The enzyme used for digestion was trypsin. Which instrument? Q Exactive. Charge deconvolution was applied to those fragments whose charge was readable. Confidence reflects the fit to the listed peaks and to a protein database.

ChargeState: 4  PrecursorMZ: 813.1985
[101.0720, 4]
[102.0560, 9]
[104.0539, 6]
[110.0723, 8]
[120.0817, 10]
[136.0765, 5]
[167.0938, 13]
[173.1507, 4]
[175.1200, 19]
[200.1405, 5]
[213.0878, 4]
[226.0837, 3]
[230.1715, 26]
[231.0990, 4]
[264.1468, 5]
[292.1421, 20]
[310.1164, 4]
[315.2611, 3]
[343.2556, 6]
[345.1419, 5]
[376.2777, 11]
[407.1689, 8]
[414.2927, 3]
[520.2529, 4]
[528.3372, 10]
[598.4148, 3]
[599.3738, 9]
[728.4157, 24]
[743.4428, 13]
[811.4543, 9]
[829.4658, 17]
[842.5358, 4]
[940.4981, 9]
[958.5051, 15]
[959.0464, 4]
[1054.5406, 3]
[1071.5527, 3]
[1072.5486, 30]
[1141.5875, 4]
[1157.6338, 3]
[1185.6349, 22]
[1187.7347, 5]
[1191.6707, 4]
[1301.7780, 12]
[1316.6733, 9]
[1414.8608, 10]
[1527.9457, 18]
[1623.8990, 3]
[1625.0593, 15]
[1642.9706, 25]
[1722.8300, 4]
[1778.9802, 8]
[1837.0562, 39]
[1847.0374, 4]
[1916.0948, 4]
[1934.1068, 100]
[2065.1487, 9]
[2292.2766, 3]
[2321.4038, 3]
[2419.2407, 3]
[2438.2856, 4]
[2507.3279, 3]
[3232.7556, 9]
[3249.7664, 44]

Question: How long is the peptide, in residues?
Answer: Its length is 25 residues.

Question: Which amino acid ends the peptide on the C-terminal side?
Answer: Arginine (R).

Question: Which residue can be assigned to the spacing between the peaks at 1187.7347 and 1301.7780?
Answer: Difference 114.0433, in line with asparagine (N) (residue mass 114.0429).

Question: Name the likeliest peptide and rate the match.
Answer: [+229.1629]-LGQAETENLMPH[+57.0215]DLINSK[+229.1629]PISSAIR (prob. 90%)

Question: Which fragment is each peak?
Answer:
101.0720	Imm-Q
102.0560	Imm-E
104.0539	Imm-M
110.0723	Imm-H
175.1200	y1
213.0878	internal ET-H2O
230.1715	cleaved tag
231.0990	internal ET
264.1468	internal PH[+57.0215]-CO
292.1421	internal PH[+57.0215]
310.1164	internal H[+57.0215]D
315.2611	a1
343.2556	b1
345.1419	internal TEN
407.1689	internal PH[+57.0215]D
520.2529	internal PH[+57.0215]DL
528.3372	b3
599.3738	b4
728.4157	b5
743.4428	y7
811.4543	b6-H2O
829.4658	b6
940.4981	b7-H2O
958.5051	b7
959.0464	y15-NH3++
1054.5406	b8-H2O
1072.5486	b8
1157.6338	a9
1185.6349	b9
1187.7347	y9
1301.7780	y10
1316.6733	b10
1414.8608	y11
1527.9457	y12
1642.9706	y13
1722.8300	b13
1837.0562	y14
1916.0948	y15-H2O
1934.1068	y15
2065.1487	y16
2292.2766	y18
2507.3279	b18
3249.7664	precursor

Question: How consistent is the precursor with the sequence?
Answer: Theory gives m/z 813.1971; the error is then +1.7 ppm.